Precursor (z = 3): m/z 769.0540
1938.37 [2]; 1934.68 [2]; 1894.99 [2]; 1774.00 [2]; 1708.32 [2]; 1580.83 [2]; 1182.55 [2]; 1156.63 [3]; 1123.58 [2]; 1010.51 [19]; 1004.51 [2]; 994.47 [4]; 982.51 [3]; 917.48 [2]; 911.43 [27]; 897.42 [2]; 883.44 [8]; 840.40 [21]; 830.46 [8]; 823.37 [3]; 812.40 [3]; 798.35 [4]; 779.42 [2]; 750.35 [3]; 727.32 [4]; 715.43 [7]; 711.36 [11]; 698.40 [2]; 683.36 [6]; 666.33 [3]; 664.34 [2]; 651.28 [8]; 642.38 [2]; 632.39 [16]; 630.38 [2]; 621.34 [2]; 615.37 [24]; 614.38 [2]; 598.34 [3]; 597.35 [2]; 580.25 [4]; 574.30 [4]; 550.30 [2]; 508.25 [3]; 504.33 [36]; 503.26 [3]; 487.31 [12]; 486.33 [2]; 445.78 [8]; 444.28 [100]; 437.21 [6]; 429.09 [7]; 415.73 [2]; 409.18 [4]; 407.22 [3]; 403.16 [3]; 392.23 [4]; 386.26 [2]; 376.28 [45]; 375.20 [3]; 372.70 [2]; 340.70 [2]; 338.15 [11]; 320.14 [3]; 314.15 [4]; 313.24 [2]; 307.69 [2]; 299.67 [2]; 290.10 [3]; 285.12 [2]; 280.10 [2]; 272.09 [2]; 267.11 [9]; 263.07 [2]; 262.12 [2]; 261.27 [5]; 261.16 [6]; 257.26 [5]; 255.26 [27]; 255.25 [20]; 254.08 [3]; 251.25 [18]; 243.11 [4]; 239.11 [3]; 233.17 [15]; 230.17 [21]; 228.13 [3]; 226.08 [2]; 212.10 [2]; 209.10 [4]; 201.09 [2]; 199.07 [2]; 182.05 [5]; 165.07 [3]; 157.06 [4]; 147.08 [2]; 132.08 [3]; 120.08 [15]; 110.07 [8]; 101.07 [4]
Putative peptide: LFNQAHEAVLNSSDM[Oxidation]QQK[TMT6plex]
Probability: 0.99
Share of listed intensity explained: 53% | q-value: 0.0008 | Species: Cyprinodon variegatus
Fragment matches:
mz,ion
376.28,y1
504.33,y2
911.43,b8
615.37,y3-NH3
230.17,whole tag
840.40,b7
1010.51,b9
632.39,y3
233.17,a2
120.08,imm. F
487.31,y2-NH3
711.36,b6
338.15,internal-AHE
830.46,y5-CH4SO
110.07,imm. H
883.44,a8
715.43,y4-CH4SO
683.36,a6
261.16,b2
437.21,internal-HEAV
574.30,b5
101.07,imm. Q
314.15,internal-NQA
409.18,internal-AHEA
812.40,a7
375.20,b3
982.51,a9
320.14,internal-AHE-H2O
503.26,b4
290.10,internal-SSD
823.37,b7-NH3
779.42,y4
272.09,internal-SSD-H2O
614.38,y3-H2O
1182.55,y8
1123.58,b10
917.48,y6-CH4SO
486.33,y2-H2O

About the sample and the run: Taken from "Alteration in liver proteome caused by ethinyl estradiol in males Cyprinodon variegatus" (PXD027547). The sample analysed here came from Cyprinodon variegatus. Conditions of this sample: run type: fraction series; material: liver; sex: male; TMT mix: 5 ethinyl estradiol 100 ng/L pools and 5 solvent control (DMSO) pools; time: 7 days exposure. Digestion was done with trypsin. Tandem mass spectra were obtained on LTQ Orbitrap Elite.